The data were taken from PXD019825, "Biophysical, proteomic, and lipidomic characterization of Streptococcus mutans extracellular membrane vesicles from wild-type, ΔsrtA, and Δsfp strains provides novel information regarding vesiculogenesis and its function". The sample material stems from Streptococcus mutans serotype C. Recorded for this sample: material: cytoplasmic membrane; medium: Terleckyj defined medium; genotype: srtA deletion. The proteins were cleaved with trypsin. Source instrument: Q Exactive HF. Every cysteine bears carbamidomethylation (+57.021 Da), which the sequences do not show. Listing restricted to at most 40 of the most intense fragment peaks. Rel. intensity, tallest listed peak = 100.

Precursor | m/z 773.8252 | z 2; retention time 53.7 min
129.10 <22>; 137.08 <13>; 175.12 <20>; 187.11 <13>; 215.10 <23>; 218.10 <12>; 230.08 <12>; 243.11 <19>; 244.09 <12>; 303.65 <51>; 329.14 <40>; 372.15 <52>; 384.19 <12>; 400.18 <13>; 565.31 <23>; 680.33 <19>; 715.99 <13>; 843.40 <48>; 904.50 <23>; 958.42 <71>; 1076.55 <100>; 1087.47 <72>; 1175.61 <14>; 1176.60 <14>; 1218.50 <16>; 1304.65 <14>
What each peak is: 1087.47 [y8] | 958.42 [y7] | 843.40 [y6] | 329.14 [b3] | 215.10 [b2] | 565.31 [y4] | 175.12 [y1] | 680.33 [y5] | 1218.50 [y9] | 187.11 [a2] | 230.08 [internal DN] | 244.09 [internal DQ]
Peptide call: VDNMEDYDQVYR
Confidence: 99%
Matched intensity: 50%
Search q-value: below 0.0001
Source protein: ATP-grasp domain-containing protein (IGS65_001745, A0AAX1K3A0)
Protein positions: 57-68
Precursor neutral mass: 1545.636 Da
Order not shown by the fragments: V1-D2, Q9-Y11